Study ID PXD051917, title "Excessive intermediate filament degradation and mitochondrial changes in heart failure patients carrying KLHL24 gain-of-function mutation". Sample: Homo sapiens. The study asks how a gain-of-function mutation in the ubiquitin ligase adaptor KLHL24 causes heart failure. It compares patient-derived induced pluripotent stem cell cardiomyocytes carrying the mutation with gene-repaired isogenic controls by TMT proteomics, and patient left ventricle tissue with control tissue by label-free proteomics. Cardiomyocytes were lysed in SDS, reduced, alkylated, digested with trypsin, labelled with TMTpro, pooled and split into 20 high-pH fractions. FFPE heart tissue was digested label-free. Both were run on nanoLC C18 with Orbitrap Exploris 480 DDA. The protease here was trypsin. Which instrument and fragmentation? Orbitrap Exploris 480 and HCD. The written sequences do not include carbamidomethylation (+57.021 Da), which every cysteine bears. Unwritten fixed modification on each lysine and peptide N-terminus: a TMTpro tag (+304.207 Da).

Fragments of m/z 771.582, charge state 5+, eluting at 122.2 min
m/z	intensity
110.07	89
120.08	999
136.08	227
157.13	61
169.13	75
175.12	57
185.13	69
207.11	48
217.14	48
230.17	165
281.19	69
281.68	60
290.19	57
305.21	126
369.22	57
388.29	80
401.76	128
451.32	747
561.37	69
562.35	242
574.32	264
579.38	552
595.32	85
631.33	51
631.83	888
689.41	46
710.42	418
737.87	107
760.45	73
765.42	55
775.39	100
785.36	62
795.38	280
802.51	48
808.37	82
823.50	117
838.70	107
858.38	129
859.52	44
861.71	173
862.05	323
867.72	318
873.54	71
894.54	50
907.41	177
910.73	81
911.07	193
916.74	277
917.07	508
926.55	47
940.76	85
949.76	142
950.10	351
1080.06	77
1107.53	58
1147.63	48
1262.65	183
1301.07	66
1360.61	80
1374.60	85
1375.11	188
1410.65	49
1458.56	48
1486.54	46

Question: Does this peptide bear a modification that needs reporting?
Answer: No, nothing to report.

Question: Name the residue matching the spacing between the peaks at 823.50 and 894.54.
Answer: The separation is 71.04, consistent with alanine (A) at residue mass 71.04.

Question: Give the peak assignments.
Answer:
  451.32 y1
  579.38 y2
  290.19 y2++
  710.42 y3
  823.50 y4
  894.54 y5
  802.51 b4
  401.76 b4++
  1147.63 b7
  574.32 b7++
  1262.65 b8
  631.83 b8++
  737.87 b10++
  795.38 b11++
  785.36 b18+++
  838.70 b19+++
  1301.07 b20++
  867.72 b20+++
  1374.60 b21++
  916.74 b21+++
  949.76 b22+++
  561.37 y2-H2O
  562.35 y2-NH3
  281.68 y2-NH3++
  157.13 internal LA-CO
  185.13 internal LA
  120.08 imm(F)
  136.08 imm(Y)
  305.21 tag ion
  917.07 b21+++ iso1
  950.10 b22+++ iso1
  1375.11 b21++ iso1

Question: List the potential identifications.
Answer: IRLDETDDPDDYGDRESGCSFVLALMQK
Confidence in the match: 99%

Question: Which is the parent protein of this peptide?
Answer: Calpain-1 catalytic subunit (CAPN1, P07384), residues 399 to 426.

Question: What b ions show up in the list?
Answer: b4, b7, b8, b10, b11, b18, b19, b20, b21 and b22.

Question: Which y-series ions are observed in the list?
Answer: y1, y2, y3, y4 and y5.